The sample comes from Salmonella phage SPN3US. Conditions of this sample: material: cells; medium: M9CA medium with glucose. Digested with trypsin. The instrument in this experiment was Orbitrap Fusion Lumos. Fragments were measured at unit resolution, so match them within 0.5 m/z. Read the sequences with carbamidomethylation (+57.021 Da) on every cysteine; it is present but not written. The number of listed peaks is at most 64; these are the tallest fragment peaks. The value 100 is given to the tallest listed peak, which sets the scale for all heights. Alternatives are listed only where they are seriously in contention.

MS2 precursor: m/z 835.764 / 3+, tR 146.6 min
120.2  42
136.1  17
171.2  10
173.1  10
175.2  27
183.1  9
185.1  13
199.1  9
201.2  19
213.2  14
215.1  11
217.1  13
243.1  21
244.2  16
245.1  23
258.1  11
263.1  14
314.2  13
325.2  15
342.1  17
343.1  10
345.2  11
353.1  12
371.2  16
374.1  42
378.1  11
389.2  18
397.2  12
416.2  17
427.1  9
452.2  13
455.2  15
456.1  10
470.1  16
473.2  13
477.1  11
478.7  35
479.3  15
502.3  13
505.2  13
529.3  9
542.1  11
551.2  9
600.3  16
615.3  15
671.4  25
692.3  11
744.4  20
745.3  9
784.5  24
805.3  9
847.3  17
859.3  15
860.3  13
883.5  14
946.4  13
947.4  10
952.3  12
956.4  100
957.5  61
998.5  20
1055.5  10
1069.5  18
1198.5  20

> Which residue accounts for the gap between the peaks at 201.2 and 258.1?
Observed difference: 56.9. Matching residue: glycine (G). Residue mass: 57.0.

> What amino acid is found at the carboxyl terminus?
Arginine (R).

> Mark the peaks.
175.2  y1+ +R
389.2  y3+ +VD
502.3  y4+ +I
615.3  y5+ +L
744.4  y6+ +E
859.3  y7+ +D
956.4  y8+ +P
478.7  y8++
1055.5  y9+ +V
201.2  b2+ +EA
258.1  b3+ +G
371.2  b4+ +I
470.1  b5+ +V
847.3  b8+ +VDY
946.4  b9+ +V
183.1  b2-H2O+
353.1  b4-H2O+
452.2  b5-H2O+
551.2  b6-H2O+
173.1  a2+
120.2  immonium F
136.1  immonium Y
745.3  y6+ M+1
957.5  y8+ M+1

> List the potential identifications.
EAGIVVDYVLEFDVPDELIVDR 0.99

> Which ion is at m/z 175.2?
What appears at m/z 175.2 is y1+, namely the last residue (R), charge 1+.

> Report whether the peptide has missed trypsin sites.
It has none.

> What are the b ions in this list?
b2, b3, b4, b5, b8 and b9.